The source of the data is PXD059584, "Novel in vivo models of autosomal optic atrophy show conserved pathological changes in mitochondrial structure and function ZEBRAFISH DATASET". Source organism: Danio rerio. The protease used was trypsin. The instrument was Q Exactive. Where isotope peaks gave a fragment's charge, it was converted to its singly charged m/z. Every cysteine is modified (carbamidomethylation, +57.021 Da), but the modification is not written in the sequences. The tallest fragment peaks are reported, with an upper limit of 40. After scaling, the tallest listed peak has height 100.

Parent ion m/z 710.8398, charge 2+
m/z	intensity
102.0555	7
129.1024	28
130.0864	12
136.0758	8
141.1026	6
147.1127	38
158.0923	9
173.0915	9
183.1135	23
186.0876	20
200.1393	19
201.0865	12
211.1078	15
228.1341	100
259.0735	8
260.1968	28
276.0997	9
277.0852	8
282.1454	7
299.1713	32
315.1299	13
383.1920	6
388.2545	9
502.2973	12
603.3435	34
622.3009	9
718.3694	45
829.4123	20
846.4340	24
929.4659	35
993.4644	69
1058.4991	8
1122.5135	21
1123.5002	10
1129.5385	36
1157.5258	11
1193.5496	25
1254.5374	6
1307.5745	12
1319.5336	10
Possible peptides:
  INAEM(+15.99)QDTNQLK [confident]
Modifications: oxidation on M5
Error: -0.9 ppm
Bonds covered: 11 of 11
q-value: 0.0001
Protein's organism: Danio rerio
Ions assigned: 102.0555 (imm(E)), 129.1024 (y1-H2O), 130.0864 (y1-NH3), 147.1127 (y1), 158.0923 (NA-CO internal), 173.0915 (AE-CO internal), 186.0876 (NA internal), 200.1393 (a2), 201.0865 (AE internal), 211.1078 (b2-NH3), 228.1341 (b2), 259.0735 (EM(+15.99)-H2O internal), 260.1968 (y2), 276.0997 (M(+15.99)Q internal), 277.0852 (EM(+15.99) internal), 282.1454 (b3-NH3), 299.1713 (b3), 315.1299 (NAE internal), 388.2545 (y3), 502.2973 (y4), 603.3435 (y5), 718.3694 (y6), 829.4123 (y7-NH3), 846.4340 (y7), 929.4659 (y8-CH4SO), 993.4644 (y8), 1122.5135 (y9), 1193.5496 (y10), 1307.5745 (y11)